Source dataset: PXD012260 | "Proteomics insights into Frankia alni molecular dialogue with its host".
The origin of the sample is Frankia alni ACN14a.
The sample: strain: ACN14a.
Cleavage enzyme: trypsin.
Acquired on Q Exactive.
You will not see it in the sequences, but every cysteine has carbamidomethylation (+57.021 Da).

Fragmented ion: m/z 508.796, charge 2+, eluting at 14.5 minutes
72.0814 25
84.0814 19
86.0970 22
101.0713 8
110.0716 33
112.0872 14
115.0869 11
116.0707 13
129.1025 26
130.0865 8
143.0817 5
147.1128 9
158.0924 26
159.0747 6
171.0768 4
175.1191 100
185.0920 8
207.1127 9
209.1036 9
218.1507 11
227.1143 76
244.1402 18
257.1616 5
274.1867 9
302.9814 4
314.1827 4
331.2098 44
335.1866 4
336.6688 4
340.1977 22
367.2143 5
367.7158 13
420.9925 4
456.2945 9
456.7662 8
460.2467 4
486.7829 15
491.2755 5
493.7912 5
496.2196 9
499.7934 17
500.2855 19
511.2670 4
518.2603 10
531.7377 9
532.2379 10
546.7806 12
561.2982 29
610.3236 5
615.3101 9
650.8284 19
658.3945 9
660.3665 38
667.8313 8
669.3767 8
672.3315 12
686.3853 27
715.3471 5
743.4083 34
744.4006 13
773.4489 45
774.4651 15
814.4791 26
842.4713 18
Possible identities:
- SRIVTEGVR | very high
Mods: none; Formula: C42H77N15O14; Share of listed intensity explained: 62%; Backbone bonds with an ion: 7 of 8; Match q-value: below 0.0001; From protein: Polyribonucleotide nucleotidyltransferase (pnp, Q0RDT1); Location: 331-339; Organism: Frankia alni; Stretches of unproven order: S1-R2
Identified fragments: [(175.1191, "y1"), (274.1867, "y2"), (331.2098, "y3"), (460.2467, "y4"), (561.2982, "y5"), (660.3665, "y6"), (773.4489, "y7"), (244.1402, "b2"), (456.2945, "b4"), (686.3853, "b6"), (743.4083, "b7"), (842.4713, "b8"), (158.0924, "y1-NH3"), (257.1616, "y2-NH3"), (314.1827, "y3-NH3"), (456.7662, "y8-NH3++"), (227.1143, "b2-NH3"), (340.1977, "b3-NH3"), (335.1866, "b6-NH3++"), (814.4791, "a8"), (499.7934, "p-H2O++"), (500.2855, "p-NH3++"), (72.0814, "imm. V"), (86.0970, "imm. L/I"), (112.0872, "imm. R-NH3")]